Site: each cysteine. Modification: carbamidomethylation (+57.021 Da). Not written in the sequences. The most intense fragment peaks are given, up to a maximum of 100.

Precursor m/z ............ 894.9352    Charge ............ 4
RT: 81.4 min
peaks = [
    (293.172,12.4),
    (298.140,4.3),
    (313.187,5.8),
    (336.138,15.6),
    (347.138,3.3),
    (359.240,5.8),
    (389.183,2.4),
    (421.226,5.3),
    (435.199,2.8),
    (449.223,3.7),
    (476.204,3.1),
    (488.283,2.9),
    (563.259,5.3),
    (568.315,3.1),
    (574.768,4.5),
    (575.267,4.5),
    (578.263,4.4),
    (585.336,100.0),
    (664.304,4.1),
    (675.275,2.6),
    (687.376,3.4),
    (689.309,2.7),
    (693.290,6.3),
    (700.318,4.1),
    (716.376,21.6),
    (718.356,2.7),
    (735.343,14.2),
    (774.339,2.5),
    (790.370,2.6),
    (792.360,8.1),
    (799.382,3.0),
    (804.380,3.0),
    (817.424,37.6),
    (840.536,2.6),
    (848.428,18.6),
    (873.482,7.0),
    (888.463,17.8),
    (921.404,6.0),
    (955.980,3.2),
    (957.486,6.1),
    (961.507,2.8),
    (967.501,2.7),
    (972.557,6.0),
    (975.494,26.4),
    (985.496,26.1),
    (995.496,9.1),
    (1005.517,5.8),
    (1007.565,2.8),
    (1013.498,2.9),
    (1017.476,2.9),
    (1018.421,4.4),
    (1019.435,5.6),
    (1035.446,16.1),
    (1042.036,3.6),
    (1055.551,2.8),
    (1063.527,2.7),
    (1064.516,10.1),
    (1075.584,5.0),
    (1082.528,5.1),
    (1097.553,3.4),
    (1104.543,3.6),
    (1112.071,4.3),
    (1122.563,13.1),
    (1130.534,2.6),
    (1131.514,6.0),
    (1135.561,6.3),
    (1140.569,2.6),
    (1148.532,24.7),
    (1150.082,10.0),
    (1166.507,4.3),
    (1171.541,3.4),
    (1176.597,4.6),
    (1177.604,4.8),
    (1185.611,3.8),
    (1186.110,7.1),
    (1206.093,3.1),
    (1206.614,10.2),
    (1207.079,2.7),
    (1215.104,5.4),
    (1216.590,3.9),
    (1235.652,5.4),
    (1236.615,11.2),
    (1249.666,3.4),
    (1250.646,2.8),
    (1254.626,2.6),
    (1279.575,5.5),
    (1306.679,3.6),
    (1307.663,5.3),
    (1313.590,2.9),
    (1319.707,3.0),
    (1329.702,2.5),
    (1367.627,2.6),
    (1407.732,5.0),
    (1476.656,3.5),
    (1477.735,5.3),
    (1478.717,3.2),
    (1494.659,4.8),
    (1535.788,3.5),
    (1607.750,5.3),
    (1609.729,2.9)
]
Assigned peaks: 359.240 [y3 +AIR], 488.283 [y4 +E], 585.336 [y5 +P], 293.172 [y5++], 716.376 [y6 +M], 817.424 [y7 +T], 888.463 [y8 +A], 975.494 [y9 +S], 1122.563 [y10 +F], 1235.652 [y11 +L], 1306.679 [y12 +A], 1407.732 [y13 +T], 1535.788 [y14 +Q], 985.496 [y18++], 1042.036 [y19++ +I], 1215.104 [y22++ +MSQ], 336.138 [b3 +MGF], 449.223 [b4 +I], 578.263 [b5 +E], 693.290 [b6 +D], 792.360 [b7 +V], 921.404 [b8 +E], 1035.446 [b9 +N], 1148.532 [b10 +I], 1279.575 [b11 +M], 1494.659 [b13 +SQ], 1607.750 [b14 +I], 1171.541 [b21++], 568.315 [y5-NH3], 957.486 [y9-H2O], 1104.543 [y10-H2O], 1097.553 [y20-NH3++], 1140.569 [y21-H2O++], 1206.093 [y22-H2O++], 675.275 [b6-H2O], 1018.421 [b9-NH3], 1131.514 [b10-NH3], 1476.656 [b13-H2O], 421.226 [a4], 298.140 [internal PAE], 347.138 [internal MSQ], 435.199 [internal PAEH], 563.259 [internal PAEHQ], 664.304 [internal PAEHQT], 1019.435 [b9-NH3 M+1], 1307.663 [y12 M+1]
Peptide: MGFIEDVENIMSQIPAEHQTALFSATMPEAIR
Reliability: near certain
Also possible: none close
PTMs: none; Molecular formula: C156H246N40O50S3; Share of listed intensity explained: 65%; Bonds covered: 23 of 31; Protein match: ATP-dependent RNA helicase DeaD (deaD, A0A6L9JST2); Location: 165-196; Measured neutral mass: 3575.712 Da; Residues whose order the peaks leave open: M1-F3, S12-Q13, P15-H18, A30-R32

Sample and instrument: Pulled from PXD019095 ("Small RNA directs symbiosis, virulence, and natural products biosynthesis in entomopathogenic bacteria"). In terms of species, the sample is from Photorhabdus laumondii. Cell pellets lysed in deoxycholate buffer, reduced with TCEP, alkylated with chloroacetamide, trypsin digested, desalted on C18 spin columns; nanoLC C18 30 min gradient on Q Exactive Plus, label-free quantification. Protease for the digest: trypsin.